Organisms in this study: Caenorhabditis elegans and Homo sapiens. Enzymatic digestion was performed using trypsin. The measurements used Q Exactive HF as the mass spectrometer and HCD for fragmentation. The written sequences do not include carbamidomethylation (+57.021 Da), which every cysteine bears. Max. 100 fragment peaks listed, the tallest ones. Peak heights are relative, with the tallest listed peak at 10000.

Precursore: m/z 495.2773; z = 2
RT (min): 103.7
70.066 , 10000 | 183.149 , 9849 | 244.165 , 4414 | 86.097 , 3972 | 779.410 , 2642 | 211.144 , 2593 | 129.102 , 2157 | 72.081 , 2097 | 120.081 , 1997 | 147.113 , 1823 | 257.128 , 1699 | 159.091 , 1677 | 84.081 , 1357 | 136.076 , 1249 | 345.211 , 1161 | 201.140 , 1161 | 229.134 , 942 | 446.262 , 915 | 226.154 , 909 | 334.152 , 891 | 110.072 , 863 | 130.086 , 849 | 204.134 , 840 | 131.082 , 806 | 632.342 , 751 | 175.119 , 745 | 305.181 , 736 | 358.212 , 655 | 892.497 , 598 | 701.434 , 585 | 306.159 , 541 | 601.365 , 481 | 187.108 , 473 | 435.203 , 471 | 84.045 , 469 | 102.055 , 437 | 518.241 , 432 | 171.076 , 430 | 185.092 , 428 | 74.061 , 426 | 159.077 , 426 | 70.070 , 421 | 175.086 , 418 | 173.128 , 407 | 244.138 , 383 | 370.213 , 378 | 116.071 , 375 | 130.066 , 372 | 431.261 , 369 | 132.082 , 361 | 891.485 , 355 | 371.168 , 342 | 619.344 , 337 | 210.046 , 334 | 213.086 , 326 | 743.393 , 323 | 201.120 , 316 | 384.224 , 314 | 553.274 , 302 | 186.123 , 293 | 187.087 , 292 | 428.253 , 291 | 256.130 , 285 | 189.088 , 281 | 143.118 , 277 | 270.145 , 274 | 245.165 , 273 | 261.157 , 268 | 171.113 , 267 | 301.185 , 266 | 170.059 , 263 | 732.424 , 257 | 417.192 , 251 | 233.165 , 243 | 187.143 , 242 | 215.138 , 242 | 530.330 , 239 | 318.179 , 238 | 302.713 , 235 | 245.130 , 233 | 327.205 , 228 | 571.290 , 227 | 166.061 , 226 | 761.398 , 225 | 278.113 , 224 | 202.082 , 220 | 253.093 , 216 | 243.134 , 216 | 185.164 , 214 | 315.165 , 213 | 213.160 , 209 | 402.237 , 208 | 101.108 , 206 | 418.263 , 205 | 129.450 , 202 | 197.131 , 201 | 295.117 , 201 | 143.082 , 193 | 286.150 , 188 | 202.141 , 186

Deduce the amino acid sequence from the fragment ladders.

The precursor appears at m/z 495.2773 with charge 2+; its neutral mass is 988.540 Da.

From a start of water plus a proton (19.018), the y ions read from the C-terminal end:
y1 147.113: +128.095 = K
y2 244.165: +97.052 = P
y3 345.211: +101.046 = T
y4 446.262: +101.051 = T
y5 632.342: +186.080 = W
y6 779.410: +147.068 = F
y7 892.497: +113.087 = L/I
Intact peptide (MH+) less the final y ion: 97.05 = P

From a start of one proton (1.007), the b ions read from the N-terminal end:
b2 211.144: +210.137 = tentatively L/I + P, order unknown
b3 358.212: +147.068 = F

With a calculated mass of 988.538 Da, PIFWTTPK is the matched peptide. These steps cannot tell L from I.

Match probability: 0.99
Matched peaks:
| m/z | ion |
|---|---|
| 70.066 | immonium P |
| 74.061 | immonium T |
| 84.081 | immonium K-NH3 |
| 86.097 | immonium L/I |
| 101.108 | immonium K |
| 120.081 | immonium F |
| 129.102 | y1-H2O |
| 130.086 | y1-NH3 |
| 147.113 | y1 |
| 159.091 | immonium W |
| 183.149 | a2 |
| 211.144 | b2 |
| 226.154 | y2-H2O |
| 244.165 | y2 |
| 327.205 | y3-H2O |
| 345.211 | y3 |
| 358.212 | b3 |
| 417.192 | int(FWT-H2O) |
| 428.253 | y4-H2O |
| 435.203 | int(FWT) |
| 446.262 | y4 |
| 632.342 | y5 |
| 761.398 | y6-H2O |
| 779.410 | y6 |
| 892.497 | y7 |